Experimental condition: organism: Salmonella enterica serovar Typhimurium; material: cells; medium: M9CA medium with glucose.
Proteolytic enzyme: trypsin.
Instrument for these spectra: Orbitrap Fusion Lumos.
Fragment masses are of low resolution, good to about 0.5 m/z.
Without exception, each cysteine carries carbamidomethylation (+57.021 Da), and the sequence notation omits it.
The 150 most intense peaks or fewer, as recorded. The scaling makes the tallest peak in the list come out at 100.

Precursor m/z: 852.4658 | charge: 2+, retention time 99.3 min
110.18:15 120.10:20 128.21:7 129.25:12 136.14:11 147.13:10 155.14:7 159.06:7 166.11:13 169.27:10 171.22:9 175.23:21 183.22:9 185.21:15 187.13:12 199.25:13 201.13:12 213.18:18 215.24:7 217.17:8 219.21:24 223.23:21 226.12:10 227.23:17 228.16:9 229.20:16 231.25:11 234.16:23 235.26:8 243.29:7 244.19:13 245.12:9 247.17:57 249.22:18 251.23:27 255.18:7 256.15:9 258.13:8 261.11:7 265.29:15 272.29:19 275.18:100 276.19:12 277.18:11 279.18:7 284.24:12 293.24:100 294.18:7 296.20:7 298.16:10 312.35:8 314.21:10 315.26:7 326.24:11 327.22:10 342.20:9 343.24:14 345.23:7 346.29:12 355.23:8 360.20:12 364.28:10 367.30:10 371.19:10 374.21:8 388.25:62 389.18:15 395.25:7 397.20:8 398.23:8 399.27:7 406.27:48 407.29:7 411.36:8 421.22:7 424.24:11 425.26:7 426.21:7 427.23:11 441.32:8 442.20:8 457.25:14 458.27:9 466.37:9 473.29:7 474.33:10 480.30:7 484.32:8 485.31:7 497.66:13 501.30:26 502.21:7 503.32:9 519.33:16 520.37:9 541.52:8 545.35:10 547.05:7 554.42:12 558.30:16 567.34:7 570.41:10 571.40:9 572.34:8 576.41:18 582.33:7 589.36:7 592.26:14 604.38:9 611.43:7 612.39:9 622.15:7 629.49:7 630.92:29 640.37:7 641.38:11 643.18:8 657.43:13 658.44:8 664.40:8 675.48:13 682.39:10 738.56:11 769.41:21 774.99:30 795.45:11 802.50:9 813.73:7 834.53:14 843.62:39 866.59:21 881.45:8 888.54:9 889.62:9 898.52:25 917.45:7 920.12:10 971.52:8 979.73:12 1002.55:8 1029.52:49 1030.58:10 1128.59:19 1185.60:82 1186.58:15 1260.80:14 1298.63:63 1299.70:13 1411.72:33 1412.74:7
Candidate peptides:
1. (+42.01)-LHILGVMEQAINAPR: 70%
Measured neutral mass: 1702.917 Da
Ion assignments: 175.23 (y1+), 272.29 (y2+), 343.24 (y3+), 457.25 (y4+), 570.41 (y5+), 641.38 (y6+), 769.41 (y7+), 898.52 (y8+), 1029.52 (y9+), 1128.59 (y10+), 1185.60 (y11+), 1298.63 (y12+), 1411.72 (y13+), 774.99 (y14++), 293.24 (b2+), 406.27 (b3+), 519.33 (b4+), 576.41 (b5+), 675.48 (b6+), 255.18 (y2-NH3+), 881.45 (y8-NH3+), 275.18 (b2-H2O+), 388.25 (b3-H2O+), 501.30 (b4-H2O+), 558.30 (b5-H2O+), 657.43 (b6-H2O+), 917.45 (b8-H2O+), 128.21 (a1+), 843.62 (prec-H2O++), 110.18 (immonium H), 389.18 (b3-H2O+ M+1), 407.29 (b3+ M+1), 502.21 (b4-H2O+ M+1), 1030.58 (y9+ M+1), 1186.58 (y11+ M+1), 1299.70 (y12+ M+1), 1412.74 (y13+ M+1)